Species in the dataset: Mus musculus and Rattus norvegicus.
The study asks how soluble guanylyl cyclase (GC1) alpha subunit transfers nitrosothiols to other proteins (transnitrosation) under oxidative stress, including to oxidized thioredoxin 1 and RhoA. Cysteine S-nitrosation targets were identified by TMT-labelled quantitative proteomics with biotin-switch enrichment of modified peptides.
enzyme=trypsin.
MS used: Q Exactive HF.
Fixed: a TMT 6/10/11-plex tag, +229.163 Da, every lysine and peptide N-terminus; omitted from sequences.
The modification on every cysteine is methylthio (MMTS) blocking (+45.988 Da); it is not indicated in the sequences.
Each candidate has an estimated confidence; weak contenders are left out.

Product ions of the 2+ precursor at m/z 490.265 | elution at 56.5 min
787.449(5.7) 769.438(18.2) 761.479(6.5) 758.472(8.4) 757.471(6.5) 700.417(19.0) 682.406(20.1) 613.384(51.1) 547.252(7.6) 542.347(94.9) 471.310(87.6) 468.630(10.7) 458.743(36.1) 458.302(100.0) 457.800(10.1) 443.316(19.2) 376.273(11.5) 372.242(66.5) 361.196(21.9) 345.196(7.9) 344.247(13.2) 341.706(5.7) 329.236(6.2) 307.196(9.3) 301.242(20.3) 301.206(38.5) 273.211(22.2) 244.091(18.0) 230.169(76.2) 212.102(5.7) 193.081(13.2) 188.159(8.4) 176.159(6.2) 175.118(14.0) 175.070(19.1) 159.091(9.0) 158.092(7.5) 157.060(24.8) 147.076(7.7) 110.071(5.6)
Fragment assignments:
193.081  y2 +SS
301.206  b1 +A
372.242  b2 +A
471.310  b3 +V
542.347  b4 +A
613.384  b5 +A
700.417  b6 +S
787.449  b7 +S
175.070  y2-H2O
682.406  b6-H2O
769.438  b7-H2O
273.211  a1
344.247  a2
443.316  a3
230.169  whole tag
Likeliest peptide: AAVAASSSS
Match confidence: 99%
Modifications: only the fixed ones
Theoretical neutral mass: 978.5185 Da
Bond coverage: 7 of 8
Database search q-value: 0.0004
Precursor neutral mass: 978.515 Da
Order not shown by the fragments: none